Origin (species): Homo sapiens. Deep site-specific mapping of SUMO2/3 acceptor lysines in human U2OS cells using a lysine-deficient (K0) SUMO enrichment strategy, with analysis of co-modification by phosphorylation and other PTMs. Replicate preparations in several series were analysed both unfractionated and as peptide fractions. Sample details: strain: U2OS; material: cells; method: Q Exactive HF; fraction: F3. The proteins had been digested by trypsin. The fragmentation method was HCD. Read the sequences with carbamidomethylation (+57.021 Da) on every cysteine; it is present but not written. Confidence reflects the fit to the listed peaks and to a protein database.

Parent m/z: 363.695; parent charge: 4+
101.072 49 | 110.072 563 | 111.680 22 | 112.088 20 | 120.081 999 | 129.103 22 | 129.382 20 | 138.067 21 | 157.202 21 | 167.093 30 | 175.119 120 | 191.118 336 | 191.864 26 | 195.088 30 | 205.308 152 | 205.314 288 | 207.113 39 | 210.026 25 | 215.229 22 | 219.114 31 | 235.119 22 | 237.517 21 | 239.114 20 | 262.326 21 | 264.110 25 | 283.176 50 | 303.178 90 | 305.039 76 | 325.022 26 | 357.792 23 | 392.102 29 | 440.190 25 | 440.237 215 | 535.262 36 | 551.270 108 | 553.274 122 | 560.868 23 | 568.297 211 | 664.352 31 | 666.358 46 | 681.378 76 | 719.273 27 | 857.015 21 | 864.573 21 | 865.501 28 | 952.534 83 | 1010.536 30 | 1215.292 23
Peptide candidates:
- AFSGHSALLQHQR, firm
PTMs: none | Backbone bonds with an ion: 8 of 12 | Protein: Zinc finger protein 606 (ZNF606, Q8WXB4) | Position in protein: 772-784 | Taxon: Homo sapiens | Stretches of unproven order: A1-F2, S3-H5, A7-L8
Annotated peaks: 175.119 y1; 303.178 y2; 440.237 y3; 568.297 y4; 681.378 y5; 865.501 y7; 952.534 y8; 219.114 b2; 551.270 y4-NH3; 664.352 y5-NH3; 191.118 a2; 167.093 internal GH-CO; 195.088 internal GH; 101.072 immonium Q; 110.072 immonium H; 112.088 immonium R-NH3; 120.081 immonium F